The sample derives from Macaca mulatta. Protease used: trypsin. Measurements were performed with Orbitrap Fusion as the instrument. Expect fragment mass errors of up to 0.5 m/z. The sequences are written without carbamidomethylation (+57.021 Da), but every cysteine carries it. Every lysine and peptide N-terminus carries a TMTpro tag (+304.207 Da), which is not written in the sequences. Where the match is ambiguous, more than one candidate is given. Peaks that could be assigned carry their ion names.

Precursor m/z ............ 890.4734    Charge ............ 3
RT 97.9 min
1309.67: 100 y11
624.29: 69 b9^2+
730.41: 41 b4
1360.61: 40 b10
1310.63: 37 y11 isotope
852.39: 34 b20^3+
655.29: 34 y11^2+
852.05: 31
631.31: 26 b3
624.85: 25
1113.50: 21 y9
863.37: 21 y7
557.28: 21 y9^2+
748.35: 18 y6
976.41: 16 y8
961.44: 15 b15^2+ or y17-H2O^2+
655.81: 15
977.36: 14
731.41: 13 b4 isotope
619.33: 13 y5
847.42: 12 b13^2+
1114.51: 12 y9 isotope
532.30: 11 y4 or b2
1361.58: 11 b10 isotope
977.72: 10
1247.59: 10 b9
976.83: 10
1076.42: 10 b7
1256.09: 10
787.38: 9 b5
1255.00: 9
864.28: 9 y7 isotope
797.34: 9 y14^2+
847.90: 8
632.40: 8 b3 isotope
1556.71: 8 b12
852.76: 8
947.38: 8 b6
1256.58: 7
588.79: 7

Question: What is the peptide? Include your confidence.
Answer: NIVVGCENGLPVHLDESIFRP (prob. 99%)

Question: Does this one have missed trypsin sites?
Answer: Zero.

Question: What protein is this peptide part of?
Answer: Angiogenin (ANG, Q8WN63), residues 126 to 146 (other genes whose proteins hold it: 2).

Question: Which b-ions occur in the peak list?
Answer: b3, b4, b5, b6, b7, b9, b10, b12, b13 and b20.

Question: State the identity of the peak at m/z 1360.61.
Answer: m/z 1360.61 is identified as b10, representing the first 10 residues (NIVVGCENGL), charge 1+.